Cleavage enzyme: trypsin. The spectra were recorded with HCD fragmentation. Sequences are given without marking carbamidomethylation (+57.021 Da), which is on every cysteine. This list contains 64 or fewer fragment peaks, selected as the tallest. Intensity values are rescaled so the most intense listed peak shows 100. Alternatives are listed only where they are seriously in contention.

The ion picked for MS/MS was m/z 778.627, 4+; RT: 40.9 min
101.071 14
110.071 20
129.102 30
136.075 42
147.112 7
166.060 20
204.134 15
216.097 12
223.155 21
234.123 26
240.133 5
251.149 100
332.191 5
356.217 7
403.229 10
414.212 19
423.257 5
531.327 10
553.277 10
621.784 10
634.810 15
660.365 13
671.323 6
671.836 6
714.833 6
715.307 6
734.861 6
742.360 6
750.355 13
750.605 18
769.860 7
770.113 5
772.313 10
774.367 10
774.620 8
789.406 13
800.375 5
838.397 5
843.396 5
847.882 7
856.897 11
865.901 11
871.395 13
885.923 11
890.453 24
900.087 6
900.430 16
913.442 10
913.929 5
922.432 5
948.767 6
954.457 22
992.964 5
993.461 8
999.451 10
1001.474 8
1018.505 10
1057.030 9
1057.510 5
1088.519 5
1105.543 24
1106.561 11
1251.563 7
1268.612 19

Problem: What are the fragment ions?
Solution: 101.07 is immonium Q; 110.07 is immonium H; 129.10 is y1-H2O; 136.08 is immonium Y; 147.11 is y1; 204.13 is y2; 216.10 is int(SQ); 223.16 is a2; 251.15 is b2; 332.19 is y3; 403.23 is y4; 414.21 is b3; 531.33 is y5; 553.28 is y10 2+; 621.78 is b11 2+; 634.81 is y11 2+; 660.37 is y6; 671.32 is b12 2+; 714.83 is b13 2+; 715.31 is b6; 734.86 is y13 2+; 750.36 is y27 4+; 750.61 is y27 4+ M+1; 769.86 is b14-H2O 2+; 772.31 is b7; 774.37 is parent-NH3 4+; 774.62 is parent-NH3 4+ M+1; 789.41 is y7; 843.40 is a8; 856.90 is b16-H2O 2+; 865.90 is b16 2+; 871.40 is b8; 885.92 is y16 2+; 890.45 is y8; 900.09 is y25 3+; 913.44 is b17-H2O 2+; 913.93 is b17-NH3 2+; 922.43 is b17 2+; 954.46 is y26 3+; 992.96 is y18 2+; 993.46 is y18 2+ M+1; 999.45 is b9; 1001.47 is y9-NH3; 1018.51 is y9; 1057.03 is y19 2+; 1088.52 is y10-NH3; 1105.54 is y10; 1251.56 is y11-NH3; 1268.61 is y11

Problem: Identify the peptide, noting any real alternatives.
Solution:
#1 LHYGEN(deam)GVQKDVSQSSIYSQTEEKAQGK (prob. 99%)